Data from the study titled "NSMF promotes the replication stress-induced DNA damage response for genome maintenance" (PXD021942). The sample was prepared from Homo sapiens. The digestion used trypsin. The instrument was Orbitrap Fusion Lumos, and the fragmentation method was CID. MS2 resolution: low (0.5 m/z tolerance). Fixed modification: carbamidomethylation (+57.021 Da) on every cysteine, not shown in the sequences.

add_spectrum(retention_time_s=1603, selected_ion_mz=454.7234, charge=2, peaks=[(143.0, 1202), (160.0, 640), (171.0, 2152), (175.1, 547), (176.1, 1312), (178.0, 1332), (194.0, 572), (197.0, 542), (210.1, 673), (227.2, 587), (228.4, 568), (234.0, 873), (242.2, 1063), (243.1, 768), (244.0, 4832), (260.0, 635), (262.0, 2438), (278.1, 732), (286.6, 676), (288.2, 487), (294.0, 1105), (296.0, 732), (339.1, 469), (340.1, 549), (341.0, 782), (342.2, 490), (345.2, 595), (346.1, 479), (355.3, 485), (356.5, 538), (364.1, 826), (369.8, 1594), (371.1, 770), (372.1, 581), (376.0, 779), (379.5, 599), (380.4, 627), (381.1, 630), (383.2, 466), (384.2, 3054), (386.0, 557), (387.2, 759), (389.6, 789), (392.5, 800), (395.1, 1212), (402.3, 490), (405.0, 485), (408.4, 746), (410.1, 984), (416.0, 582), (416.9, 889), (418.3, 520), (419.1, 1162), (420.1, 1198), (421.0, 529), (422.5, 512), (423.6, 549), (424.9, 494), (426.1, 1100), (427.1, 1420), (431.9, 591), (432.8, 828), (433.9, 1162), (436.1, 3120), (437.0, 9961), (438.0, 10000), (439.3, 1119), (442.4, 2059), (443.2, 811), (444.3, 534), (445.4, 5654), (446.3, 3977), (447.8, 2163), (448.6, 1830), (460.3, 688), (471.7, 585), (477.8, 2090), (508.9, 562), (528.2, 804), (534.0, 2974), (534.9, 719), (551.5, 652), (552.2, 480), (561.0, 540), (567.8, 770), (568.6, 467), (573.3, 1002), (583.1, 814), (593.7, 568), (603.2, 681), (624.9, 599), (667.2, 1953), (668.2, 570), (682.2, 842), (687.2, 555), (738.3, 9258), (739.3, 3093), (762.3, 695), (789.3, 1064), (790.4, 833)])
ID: no peptide assigned